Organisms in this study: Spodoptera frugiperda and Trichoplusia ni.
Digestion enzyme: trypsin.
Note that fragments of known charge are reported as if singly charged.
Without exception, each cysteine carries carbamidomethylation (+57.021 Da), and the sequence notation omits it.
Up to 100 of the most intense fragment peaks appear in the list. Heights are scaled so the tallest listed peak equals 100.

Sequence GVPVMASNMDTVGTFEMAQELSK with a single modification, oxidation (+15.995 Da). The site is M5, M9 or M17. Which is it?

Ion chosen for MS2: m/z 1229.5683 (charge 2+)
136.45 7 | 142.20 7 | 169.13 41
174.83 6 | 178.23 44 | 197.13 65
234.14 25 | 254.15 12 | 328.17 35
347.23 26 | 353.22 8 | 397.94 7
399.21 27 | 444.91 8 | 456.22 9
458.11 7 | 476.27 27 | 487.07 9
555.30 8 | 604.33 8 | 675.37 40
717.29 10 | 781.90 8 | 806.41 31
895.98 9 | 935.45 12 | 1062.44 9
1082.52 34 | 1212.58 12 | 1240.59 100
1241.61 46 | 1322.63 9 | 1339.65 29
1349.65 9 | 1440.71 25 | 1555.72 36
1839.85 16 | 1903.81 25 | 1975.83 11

So it is M9: GVPVMASNM[Oxidation]DTVGTFEMAQELSK. The evidence from b6 at 555.30 and y17 at 1903.81 fits M9 and not M5. Supporting ion data: y9 at 1082.52, y11 at 1240.59 and y14 at 1555.72. Fit: M9, not M17.

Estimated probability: 90%
Competing matches: GVPVM[Oxidation]ASNMDTVGTFEMAQELSK (prob. 5%)
Peak assignments (first sequence): 169.13 [internal VP-CO], 197.13 [internal VP], 234.14 [y2], 254.15 [b3], 328.17 [internal PVM], 347.23 [y3], 353.22 [b4], 399.21 [internal PVMA], 476.27 [y4], 555.30 [b6], 604.33 [y5], 675.37 [y6], 806.41 [y7], 935.45 [y8], 1082.52 [y9], 1240.59 [y11], 1322.63 [y12-NH3], 1339.65 [y12], 1440.71 [y13], 1555.72 [y14], 1839.85 [y17-CH4SO], 1903.81 [y17]